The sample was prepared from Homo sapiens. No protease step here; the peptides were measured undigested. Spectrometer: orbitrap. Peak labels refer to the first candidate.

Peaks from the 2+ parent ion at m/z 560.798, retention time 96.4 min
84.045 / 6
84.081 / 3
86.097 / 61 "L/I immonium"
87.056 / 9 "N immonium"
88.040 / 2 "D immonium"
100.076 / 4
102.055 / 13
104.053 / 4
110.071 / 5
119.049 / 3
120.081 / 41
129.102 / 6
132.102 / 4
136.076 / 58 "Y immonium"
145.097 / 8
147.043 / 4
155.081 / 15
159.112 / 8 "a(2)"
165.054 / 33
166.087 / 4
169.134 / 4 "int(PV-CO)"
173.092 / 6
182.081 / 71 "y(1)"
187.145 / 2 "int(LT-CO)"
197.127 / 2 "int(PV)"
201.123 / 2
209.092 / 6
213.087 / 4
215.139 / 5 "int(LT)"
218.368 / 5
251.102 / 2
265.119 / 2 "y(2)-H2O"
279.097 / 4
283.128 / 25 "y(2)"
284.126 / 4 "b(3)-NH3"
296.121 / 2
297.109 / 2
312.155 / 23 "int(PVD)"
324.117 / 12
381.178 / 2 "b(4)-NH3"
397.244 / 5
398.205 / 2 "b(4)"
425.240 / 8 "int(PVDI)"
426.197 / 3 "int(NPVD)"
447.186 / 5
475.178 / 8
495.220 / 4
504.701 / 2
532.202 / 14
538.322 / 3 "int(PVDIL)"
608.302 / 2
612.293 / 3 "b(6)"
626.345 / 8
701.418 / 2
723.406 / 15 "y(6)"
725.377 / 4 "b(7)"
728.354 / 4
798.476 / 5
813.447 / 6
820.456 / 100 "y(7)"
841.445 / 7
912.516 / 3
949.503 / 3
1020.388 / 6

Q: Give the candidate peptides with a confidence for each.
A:
#1 VSNPVDILTY (confident, 99%)

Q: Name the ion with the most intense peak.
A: m/z 820.456: y(7), the last 7 residues (PVDILTY), charge 1+.

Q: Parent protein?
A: L-lactate dehydrogenase C chain (LDHC, P07864), residues 136 to 145; number of other genes with the same peptide: 3.

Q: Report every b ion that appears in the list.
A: b4, b6 and b7.